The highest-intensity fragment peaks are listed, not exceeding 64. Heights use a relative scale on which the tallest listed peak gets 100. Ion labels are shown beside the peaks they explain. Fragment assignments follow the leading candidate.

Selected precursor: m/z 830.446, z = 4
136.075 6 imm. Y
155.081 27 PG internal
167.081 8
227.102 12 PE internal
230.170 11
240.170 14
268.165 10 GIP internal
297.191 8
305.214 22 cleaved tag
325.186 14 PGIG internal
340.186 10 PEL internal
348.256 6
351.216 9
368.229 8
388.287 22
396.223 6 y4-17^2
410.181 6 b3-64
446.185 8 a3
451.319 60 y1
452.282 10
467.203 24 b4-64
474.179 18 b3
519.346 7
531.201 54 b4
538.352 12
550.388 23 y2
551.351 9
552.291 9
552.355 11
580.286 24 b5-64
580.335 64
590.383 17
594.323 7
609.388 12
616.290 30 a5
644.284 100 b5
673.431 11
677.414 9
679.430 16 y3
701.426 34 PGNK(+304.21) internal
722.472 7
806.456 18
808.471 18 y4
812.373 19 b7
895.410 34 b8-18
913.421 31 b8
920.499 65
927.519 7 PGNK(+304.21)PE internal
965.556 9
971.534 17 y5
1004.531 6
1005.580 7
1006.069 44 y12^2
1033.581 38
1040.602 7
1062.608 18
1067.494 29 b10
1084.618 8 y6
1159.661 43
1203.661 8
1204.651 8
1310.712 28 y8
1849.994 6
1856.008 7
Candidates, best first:
* (+42.01)-M(+15.99)FHGIPATPGIGAPGNK(+304.21)PELYEEVK(+304.21): 0.99
Mods: acetylation on the N-terminus, oxidation on M1, a TMTpro tag on K17 and a TMTpro tag on K25
Chemical formula: C139[13C]14H238N32[15N]4O43S
Monoisotopic mass: 3317.7615 Da
Backbone bonds with an ion: 14 of 24
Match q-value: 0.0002
Observed mass: 3317.755 Da

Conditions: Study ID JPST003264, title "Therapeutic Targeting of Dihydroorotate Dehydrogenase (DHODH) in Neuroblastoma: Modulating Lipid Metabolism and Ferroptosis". Organism of origin: Homo sapiens. The study tests whether the multi-kinase inhibitor Regorafenib acts through DHODH inhibition in neuroblastoma. Proteomes of SK-N-BE(2)C cells treated with Regorafenib or DMSO were compared with DHODH shRNA knockdown and LacZ control cells, three biological replicates each. All samples were multiplexed in one TMTpro 18-plex set and fractionated. Experimental condition: strain: SK-N-BE(2)C; material: cells; medium: DMEM with 10% fetal bovine serum; mixed conditions: Regorafenib vs DMSO vehicle, DHODH shRNA knockdown vs LacZ control; fraction: fraction 7. The enzyme used for digestion was trypsin. The measurements used Orbitrap Fusion Lumos as the mass spectrometer and HCD for fragmentation.